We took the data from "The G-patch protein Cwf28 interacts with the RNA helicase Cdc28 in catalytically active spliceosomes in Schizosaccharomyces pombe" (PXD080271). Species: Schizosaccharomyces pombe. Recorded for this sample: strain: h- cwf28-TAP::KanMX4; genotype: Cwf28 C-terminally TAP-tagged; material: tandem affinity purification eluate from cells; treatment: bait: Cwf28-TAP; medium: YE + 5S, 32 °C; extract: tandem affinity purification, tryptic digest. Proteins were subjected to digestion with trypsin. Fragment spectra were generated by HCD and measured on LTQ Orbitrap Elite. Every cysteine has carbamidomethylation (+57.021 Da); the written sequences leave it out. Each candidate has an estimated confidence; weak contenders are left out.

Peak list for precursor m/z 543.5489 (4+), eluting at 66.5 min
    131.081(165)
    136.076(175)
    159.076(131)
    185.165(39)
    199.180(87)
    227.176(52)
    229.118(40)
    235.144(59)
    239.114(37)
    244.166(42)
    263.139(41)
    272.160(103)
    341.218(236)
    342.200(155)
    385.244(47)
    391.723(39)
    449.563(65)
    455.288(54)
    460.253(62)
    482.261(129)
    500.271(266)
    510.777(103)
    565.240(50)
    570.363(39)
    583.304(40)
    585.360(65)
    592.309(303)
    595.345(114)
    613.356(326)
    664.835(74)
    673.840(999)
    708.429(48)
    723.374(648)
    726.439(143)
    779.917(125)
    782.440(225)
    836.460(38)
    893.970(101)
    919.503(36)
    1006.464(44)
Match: SALLDLLVYYTHPDTKPPK, very high
Chemical formula: C102H159N23O29; Precursor error: -0.4 ppm; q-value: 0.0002; Protein's organism: Schizosaccharomyces pombe; Order not shown by the fragments: S1-A2, P13-D14, T15-K16, P18-K19
Peak labels: 673.840 -> y11++, 723.374 -> y12++, 613.356 -> b6, 592.309 -> y10++, 500.271 -> b5, 341.218 -> y3, 782.440 -> y7, 136.076 -> Y immonium, 131.081 -> a2, 342.200 -> internal-LLD, 726.439 -> b7, 159.076 -> b2, 482.261 -> b5-H2O, 779.917 -> y13++, 595.345 -> b6-H2O, 272.160 -> b3, 510.777 -> y9++, 893.970 -> y15++, 199.180 -> internal-LL-CO, 664.835 -> y11-H2O++, 449.563 -> y11+++, 585.360 -> a6, 460.253 -> y8++, 235.144 -> internal-VY-CO, 455.288 -> internal-LLDL, 227.176 -> internal-LL, 565.240 -> internal-YYTH, 708.429 -> b7-H2O, 385.244 -> b4, 244.166 -> y2, 263.139 -> internal-VY, 583.304 -> y10-H2O++, 229.118 -> internal-LD, 391.723 -> y7++, 570.363 -> y5, 836.460 -> y14++, 239.114 -> internal-TH, 919.503 -> y8